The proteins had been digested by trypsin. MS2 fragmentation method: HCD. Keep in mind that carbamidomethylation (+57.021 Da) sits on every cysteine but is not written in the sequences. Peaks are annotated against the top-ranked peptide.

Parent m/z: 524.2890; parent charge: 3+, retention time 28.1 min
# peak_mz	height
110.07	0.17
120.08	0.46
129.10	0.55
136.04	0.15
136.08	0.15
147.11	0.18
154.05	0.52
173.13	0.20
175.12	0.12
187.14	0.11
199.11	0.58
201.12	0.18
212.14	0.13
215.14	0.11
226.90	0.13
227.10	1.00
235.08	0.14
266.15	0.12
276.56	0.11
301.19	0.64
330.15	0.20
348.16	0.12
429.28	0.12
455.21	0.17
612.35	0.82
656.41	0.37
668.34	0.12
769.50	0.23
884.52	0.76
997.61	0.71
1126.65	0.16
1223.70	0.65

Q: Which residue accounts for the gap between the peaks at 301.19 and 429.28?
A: Subtraction gives 128.09, which matches the residue mass of lysine (K) (128.09).

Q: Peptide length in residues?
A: Its length is 14 residues.

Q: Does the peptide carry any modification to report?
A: Yes. The peptide carries the following: oxidation on M3.

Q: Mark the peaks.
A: 147.11 -> y1, 301.19 -> y3, 429.28 -> y4, 656.41 -> y6, 769.50 -> y7, 884.52 -> y8, 997.61 -> y9, 1126.65 -> y10, 1223.70 -> y11, 612.35 -> y11++, 201.12 -> b2, 348.16 -> b3, 129.10 -> y1-H2O, 330.15 -> b3-H2O, 173.13 -> a2, 199.11 -> PE-CO internal, 227.10 -> PE internal, 235.08 -> SM(+15.99) internal, 455.21 -> PEID internal

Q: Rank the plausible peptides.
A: ISM(+15.99)PEIDLNLKGPK
How sure: very strong, 99%

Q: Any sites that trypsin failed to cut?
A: Missed sites: 1, after K11.